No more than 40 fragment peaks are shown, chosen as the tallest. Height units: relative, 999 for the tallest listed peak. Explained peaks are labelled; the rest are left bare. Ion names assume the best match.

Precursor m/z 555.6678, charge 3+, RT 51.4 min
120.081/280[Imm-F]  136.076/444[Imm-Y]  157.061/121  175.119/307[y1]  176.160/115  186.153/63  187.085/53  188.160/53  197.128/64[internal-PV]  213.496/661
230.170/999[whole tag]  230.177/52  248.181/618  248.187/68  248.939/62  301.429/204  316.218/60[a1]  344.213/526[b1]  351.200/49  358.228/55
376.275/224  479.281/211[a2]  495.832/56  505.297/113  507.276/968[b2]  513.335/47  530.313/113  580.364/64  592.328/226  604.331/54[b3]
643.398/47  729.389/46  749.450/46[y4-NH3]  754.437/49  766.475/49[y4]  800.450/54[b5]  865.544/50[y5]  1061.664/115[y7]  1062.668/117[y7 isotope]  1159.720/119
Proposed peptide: (tmt)-NYPPVVFK(tmt)SR, 0.99
Chemical formula: C73[13C]8H127N17[15N]2O18
Calculated mass: 1663.9816 Da
Error: +0.0 ppm
Matched intensity: 57%
Cleavages seen: 6 of 9
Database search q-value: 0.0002
From protein: Myelin-associated glycoprotein (Mag, P20917)
Precursor neutral mass: 1663.982 Da
Order not fixed by the main ion series: P4-V5, F7-S9

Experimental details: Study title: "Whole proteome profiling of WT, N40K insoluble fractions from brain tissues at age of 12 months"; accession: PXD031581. The sample is from Mus musculus. Sample details: run type: fraction series; material: hippocampus; time: 12 months of age; extract: RIPA-insoluble fraction (8 M urea, 2% SDS); tmt mix: wild type and N40K transgenic; fraction: 28. Proteolysis was carried out with trypsin. Spectra were recorded on Q Exactive HF using HCD fragmentation.